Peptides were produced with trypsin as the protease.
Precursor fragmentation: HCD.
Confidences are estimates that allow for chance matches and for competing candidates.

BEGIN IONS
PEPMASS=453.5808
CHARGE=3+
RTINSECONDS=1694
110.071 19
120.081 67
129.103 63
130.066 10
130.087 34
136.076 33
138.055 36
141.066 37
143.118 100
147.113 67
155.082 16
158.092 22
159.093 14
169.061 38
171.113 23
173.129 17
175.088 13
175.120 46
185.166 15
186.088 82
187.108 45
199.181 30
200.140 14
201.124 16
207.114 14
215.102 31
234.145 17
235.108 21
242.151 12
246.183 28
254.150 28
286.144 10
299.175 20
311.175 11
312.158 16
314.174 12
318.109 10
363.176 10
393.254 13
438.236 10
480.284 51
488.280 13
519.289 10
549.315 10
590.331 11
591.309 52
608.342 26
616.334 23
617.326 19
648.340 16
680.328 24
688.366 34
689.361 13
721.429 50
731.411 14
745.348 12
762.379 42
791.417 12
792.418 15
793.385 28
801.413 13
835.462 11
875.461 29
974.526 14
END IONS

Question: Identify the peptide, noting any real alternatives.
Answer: GIDVVLNEESKR
Conf.: 0.99

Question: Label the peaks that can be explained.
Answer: 143.118 a2, 158.092 y1-17, 171.113 b2, 175.120 y1, 286.144 b3, 314.174 int(DVV), 438.236 y7^2+, 519.289 y4, 648.340 y5, 745.348 y6-17, 762.379 y6, 875.461 y7, 974.526 y8

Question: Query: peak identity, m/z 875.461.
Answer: mz=875.461; ion=y7; description=the last 7 residues (LNEESKR), charge 1+